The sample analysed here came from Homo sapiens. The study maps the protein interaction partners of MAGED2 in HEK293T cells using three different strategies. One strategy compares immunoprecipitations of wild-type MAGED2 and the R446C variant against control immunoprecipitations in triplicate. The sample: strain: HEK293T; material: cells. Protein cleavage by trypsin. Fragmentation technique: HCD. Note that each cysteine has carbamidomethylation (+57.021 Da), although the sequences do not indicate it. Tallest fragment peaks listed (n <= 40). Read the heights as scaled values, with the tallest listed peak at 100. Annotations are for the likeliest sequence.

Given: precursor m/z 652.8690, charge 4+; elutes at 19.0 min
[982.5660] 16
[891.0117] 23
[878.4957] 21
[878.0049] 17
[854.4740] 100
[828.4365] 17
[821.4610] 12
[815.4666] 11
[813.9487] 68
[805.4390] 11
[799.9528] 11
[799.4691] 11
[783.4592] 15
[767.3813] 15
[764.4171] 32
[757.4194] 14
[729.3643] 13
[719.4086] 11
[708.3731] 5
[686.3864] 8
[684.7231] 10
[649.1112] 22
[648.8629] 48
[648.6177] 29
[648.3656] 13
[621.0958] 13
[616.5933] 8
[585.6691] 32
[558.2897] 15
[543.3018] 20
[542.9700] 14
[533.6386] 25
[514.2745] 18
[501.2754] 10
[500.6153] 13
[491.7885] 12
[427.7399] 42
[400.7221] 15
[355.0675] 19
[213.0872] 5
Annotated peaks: y8^2 at 427.7399, y9^2 at 491.7885, y4 at 501.2754, b4 at 514.2745, b15^3 at 542.9700, b15^3 isotope at 543.3018, y5 at 558.2897, b16^3 at 585.6691, prec-18^4 at 648.3656, prec-17^4 at 648.6177, prec-17^4 isotope at 648.8629, prec-17^4 2nd isotope at 649.1112, y6 at 686.3864, y13^2 at 719.4086, b7 at 729.3643, y7 at 757.4194, b14^2 at 764.4171, y14^2 at 783.4592, b15-17^2 at 805.4390, b15^2 at 813.9487, b23^3 at 821.4610, b8 at 828.4365, y8 at 854.4740, b16^2 at 878.0049, y16^2 at 891.0117, y9 at 982.5660
Interpretation: RKNDGSAVSKKENIVKPAKGPQEK
Estimated confidence: confident, 99%
Mods: none | Calculated mass: 2607.4456 Da | Explained intensity: 78% | Bonds covered: 13 of 23 | Organism: Homo sapiens | Order not fixed by the main ion series: R1-D4, G5-A7, S9-K10, E12-I14, P21-E23